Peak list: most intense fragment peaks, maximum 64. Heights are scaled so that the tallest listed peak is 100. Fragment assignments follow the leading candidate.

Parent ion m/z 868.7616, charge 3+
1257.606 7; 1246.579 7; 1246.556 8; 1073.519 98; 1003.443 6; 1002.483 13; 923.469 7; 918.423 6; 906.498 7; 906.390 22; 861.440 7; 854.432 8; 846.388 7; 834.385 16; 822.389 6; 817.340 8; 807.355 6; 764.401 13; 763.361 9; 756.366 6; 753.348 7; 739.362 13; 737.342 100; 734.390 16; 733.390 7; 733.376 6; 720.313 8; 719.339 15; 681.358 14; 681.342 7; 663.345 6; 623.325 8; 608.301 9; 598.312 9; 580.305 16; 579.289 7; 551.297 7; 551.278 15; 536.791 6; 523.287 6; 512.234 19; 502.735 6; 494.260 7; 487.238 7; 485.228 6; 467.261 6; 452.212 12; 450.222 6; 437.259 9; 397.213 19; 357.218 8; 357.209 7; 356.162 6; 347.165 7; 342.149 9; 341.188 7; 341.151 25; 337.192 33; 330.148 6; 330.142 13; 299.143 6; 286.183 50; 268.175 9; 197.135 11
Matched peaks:
- 357.209: y4
- 551.278: b5
- 608.301: b6 +G
- 737.342: b7 +E
- 834.385: b8 +P
- 1002.483: b10 +PA
- 1073.519: b11 +A
- 1257.606: b13 +PS
- 719.339: b7-H2O
- 720.313: b7-NH3
- 523.287: a5
- 580.305: a6
- 494.260: PIGEP internal
ID: DPQPIGEPPAAPSGVGSLTM[Oxidation]ASGGGAPVA
ID confidence: 90%
Modifications: oxidation on M20; Elemental formula: C111H178N30O40S; Bond coverage: 8 of 28; Neutral mass: 2603.263 Da; Stretches of unproven order: D1-I5, P9-A10, P12-S13, G14-G25, A26-A29

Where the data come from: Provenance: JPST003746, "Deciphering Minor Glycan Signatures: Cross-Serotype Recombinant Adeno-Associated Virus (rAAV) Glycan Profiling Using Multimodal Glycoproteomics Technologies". Sample details: organism: adeno-associated virus (recombinant vector); strain: AAV serotype 9; material: purified recombinant AAV vector preparation. The peptides come from proteins digested with Asp-N. The instrument in this experiment was timsTOF fleX MALDI-2.